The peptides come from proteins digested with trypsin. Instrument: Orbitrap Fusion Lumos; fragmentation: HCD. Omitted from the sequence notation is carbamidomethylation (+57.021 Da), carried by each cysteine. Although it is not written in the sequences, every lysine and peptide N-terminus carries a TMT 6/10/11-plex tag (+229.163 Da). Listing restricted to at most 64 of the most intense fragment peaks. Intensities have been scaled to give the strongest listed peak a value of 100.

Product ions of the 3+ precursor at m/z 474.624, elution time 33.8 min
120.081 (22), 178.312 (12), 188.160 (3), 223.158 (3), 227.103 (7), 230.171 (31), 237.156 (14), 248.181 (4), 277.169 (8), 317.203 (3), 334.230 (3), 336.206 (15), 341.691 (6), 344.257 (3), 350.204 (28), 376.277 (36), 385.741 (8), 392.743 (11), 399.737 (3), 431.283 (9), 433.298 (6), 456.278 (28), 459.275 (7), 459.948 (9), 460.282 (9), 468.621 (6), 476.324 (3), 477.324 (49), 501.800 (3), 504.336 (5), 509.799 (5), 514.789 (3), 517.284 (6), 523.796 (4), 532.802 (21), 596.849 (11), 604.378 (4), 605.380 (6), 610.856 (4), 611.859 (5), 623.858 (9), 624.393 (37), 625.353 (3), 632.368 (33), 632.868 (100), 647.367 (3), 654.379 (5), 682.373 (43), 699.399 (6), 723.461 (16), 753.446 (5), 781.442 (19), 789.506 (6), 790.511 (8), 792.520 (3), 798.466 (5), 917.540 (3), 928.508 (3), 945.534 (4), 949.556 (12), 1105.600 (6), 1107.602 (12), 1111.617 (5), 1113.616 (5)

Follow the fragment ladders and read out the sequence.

In neutral form, the 3+ precursor at m/z 474.624 has a mass of 1420.850 Da.

We read the y series from the C-terminus, starting from water plus a proton (19.018):
y1 376.277: +357.259 = K(+229.16)
y2 477.324: +101.047 = T
y3 624.393: +147.069 = F
y4 723.461: +99.068 = V
y6 949.556: +226.095 = a gap (could be E + P, in either order)
MH+ - last y ion: 472.30 = a gap (could be R + S, after taking off the terminal +229.16, in either order)

With a proton (1.007) as the starting point, the b ladder from the N-terminus reads:
b1 317.203: +316.196 = S with the terminal +229.16
b? 699.399: +382.196 = an open gap
b? 798.466: +99.067 = V
b? 945.534: +147.068 = F
Delta (MH+ - H2O - last b): 458.31 = a gap (could be K(+229.16) + T, in either order)

Joining the ladders at b 317.203 and y 949.556: 156.11 = R

That gives SR[226.095]VFTK; these steps do not settle the rest.

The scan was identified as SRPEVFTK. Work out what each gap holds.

226.095 = PE (calculated 226.095)
Total: 1420.844 Da calculated, 1420.850 Da from the precursor.

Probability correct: 99%
Peak assignments: 376.277 -> y1, 477.324 -> y2, 624.393 -> y3, 723.461 -> y4, 949.556 -> y6, 317.203 -> b1, 237.156 -> b2 2+, 699.399 -> b4, 350.204 -> b4 2+, 798.466 -> b5, 399.737 -> b5 2+, 945.534 -> b6, 523.796 -> b7 2+, 456.278 -> b2-NH3, 277.169 -> b3-NH3 2+, 682.373 -> b4-NH3, 341.691 -> b4-NH3 2+, 781.442 -> b5-NH3, 928.508 -> b6-NH3, 514.789 -> b7-H2O 2+, 917.540 -> a6, 468.621 -> precursor-H2O 3+, 227.103 -> internal PE, 120.081 -> immonium F, 230.171 -> intact tag